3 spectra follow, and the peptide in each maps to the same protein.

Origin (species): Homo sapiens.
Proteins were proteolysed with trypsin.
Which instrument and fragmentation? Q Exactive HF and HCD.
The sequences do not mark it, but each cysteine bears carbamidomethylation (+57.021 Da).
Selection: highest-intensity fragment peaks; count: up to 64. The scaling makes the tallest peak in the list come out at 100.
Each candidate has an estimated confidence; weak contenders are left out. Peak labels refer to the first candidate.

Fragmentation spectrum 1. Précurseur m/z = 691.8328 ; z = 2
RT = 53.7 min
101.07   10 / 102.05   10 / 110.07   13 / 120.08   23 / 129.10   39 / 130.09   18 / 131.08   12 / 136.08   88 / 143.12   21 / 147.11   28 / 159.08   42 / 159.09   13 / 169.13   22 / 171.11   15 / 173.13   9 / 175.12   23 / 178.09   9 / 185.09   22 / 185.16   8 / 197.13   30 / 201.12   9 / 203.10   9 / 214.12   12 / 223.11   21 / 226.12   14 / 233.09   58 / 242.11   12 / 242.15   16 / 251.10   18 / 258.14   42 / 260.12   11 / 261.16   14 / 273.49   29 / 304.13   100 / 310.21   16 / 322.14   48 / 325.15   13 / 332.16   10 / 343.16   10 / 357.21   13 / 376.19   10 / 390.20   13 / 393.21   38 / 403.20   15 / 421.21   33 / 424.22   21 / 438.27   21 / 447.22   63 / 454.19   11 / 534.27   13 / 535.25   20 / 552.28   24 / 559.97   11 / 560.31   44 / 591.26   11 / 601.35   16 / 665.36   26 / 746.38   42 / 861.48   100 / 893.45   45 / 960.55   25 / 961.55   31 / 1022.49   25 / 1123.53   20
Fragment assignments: 147.11 [y1 +K] | 390.20 [y3 +NE] | 447.22 [y4 +G] | 560.31 [y5 +L] | 746.38 [y6 +W] | 893.45 [y7 +F] | 1022.49 [y8 +E] | 1123.53 [y9 +T] | 159.08 [b2 +TG] | 260.12 [b3 +T] | 129.10 [y1-H2O] | 130.09 [y1-NH3] | 258.14 [y2-H2O] | 242.11 [b3-H2O] | 343.16 [b4-H2O] | 131.08 [a2] | 102.05 [imm. E] | 120.08 [imm. F] | 159.09 [imm. W]
Peptide: TGTTEFWLGNEK, 0.99

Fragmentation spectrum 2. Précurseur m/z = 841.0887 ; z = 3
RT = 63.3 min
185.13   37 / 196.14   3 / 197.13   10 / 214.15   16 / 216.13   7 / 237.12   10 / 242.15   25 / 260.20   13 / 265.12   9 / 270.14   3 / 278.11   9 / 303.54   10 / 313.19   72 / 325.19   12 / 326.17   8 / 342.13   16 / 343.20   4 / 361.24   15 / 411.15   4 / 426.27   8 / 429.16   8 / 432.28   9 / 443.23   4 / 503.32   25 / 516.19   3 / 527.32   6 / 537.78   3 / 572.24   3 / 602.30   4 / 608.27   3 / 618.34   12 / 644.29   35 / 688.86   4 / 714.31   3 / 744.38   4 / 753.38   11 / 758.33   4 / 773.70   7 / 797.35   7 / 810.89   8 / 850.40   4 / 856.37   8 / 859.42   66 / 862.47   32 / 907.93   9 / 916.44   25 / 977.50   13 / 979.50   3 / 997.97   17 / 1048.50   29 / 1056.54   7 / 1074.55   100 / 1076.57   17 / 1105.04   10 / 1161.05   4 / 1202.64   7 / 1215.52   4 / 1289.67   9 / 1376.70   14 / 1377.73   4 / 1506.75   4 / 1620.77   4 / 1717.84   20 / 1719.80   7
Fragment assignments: 260.20 [y2 +LK] | 361.24 [y3 +T] | 432.28 [y4 +A] | 503.32 [y5 +A] | 618.34 [y6 +D] | 862.47 [y8 +MI] | 977.50 [y9 +N(+0.98)] | 1074.55 [y10 +P] | 537.78 [y10^2] | 1202.64 [y11 +K] | 1289.67 [y12 +S] | 1376.70 [y13 +S] | 688.86 [y13^2] | 753.38 [y14^2 +E] | 1620.77 [y15 +D] | 810.89 [y15^2] | 1717.84 [y16 +P] | 859.42 [y16^2] | 916.44 [y17^2 +N] | 997.97 [y18^2 +Y] | 1048.50 [y19^2 +T] | 1105.04 [y20^2 +L] | 185.13 [b2 +AI] | 313.19 [b3 +Q] | 426.27 [b4 +L] | 527.32 [b5 +T] | 1056.54 [y10-H2O] | 744.38 [y14-H2O^2] | 850.40 [y16-H2O^2] | 907.93 [y17-NH3^2] | 214.15 [IQ-CO internal] | 216.13 [SK internal] | 237.12 [TY-CO internal] | 242.15 [IQ internal] | 265.12 [TY internal] | 278.11 [YN internal] | 325.19 [QLT-H2O internal] | 342.13 [PDE internal] | 343.20 [QLT internal] | 429.16 [PDES internal] | 516.19 [PDESS internal] | 572.24 [PN(+0.98)MID internal] | 644.29 [PDESSK internal]
Peptide: AIQLTYNPDESSKPN(+0.98)MIDAATLK, 0.99

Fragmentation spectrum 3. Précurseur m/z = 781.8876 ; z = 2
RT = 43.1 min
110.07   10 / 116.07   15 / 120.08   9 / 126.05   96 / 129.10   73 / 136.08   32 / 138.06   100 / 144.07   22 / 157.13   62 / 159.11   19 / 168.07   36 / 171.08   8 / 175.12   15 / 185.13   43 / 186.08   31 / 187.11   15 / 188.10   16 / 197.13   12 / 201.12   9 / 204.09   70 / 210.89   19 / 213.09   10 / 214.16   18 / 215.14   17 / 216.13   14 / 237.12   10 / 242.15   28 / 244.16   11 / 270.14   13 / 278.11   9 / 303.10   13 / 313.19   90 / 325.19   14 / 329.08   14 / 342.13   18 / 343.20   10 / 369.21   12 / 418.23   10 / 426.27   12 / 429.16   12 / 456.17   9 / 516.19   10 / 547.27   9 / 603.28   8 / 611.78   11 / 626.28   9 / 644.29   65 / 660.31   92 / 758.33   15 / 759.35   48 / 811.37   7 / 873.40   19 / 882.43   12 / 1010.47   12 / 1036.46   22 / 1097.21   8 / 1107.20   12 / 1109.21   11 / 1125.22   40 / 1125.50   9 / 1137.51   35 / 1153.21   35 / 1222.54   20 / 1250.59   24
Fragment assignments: 116.07 [y1 +P] | 244.16 [y2 +K] | 418.23 [y4 +SS] | 547.27 [y5 +E] | 759.35 [y7 +PD] | 873.40 [y8 +N] | 1036.46 [y9 +Y] | 1137.51 [y10 +T] | 1250.59 [y11 +L] | 185.13 [b2 +AI] | 313.19 [b3 +Q] | 426.27 [b4 +L] | 644.29 [y6-H2O] | 157.13 [a2] | 325.19 [QLT-H2O internal] | 342.13 [PDE internal] | 343.20 [QLT internal] | 429.16 [PDES internal] | 456.17 [NPDE internal] | 516.19 [PDESS internal] | 136.08 [imm. Y]
Peptide: AIQLTYNPDESSKP, 0.99

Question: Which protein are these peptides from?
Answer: Fibrinogen gamma chain (FGG, P02679).

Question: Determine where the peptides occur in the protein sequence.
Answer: AIQLTYNPDESSKP (89-102), AIQLTYNPDESSKPNMIDAATLK (89-111), TGTTEFWLGNEK (247-258).

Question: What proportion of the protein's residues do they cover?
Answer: They account for 35 of the protein's 453 residues (8%).